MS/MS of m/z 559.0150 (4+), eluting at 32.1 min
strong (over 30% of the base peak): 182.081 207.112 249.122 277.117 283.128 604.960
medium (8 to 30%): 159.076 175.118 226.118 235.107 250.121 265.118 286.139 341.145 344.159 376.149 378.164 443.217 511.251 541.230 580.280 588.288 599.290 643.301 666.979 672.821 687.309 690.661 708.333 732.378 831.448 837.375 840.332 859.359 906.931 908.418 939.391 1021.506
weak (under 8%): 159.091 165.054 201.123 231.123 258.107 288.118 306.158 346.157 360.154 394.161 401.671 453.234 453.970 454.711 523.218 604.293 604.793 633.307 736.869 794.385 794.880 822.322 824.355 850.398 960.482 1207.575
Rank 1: YAADPQDKHWLAEQHHMR
Match confidence: 99%
Mods: none
Elemental formula: C98H141N31O28S
Error: +1.2 ppm
Species: Homo sapiens
Precursor neutral mass: 2232.031 Da
Stretches of unproven order: A3-D4, P5-Q6
Peak labels: 159.091 W immonium, 175.118 y1, 207.112 a2, 235.107 b2, 258.107 int(AAD), 306.158 y2, 341.145 int(DPQ), 346.157 y5-17^2, 443.217 y3, 454.711 y7^2, 511.251 y8^2, 580.280 y4, 604.293 y9^2, 604.793 y9^2+i, 604.960 y14^3, 643.301 b16^3, 666.979 y16^3, 672.821 y10^2, 690.661 y17^3, 708.333 y5, 736.869 y11^2, 794.385 y12^2, 794.880 y12^2+i, 837.375 y6, 906.931 y14^2, 908.418 y7, 1021.506 y8, 1207.575 y9

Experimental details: organism=Homo sapiens. Sample details: strain: K562; treatment: none (nuclear proteome); extract: nuclear extract, FASP digest; method: label-free, SAX fractionation; fraction: SAX pH 6. Digestion of the proteins employed trypsin. The peptide ions were fragmented by HCD.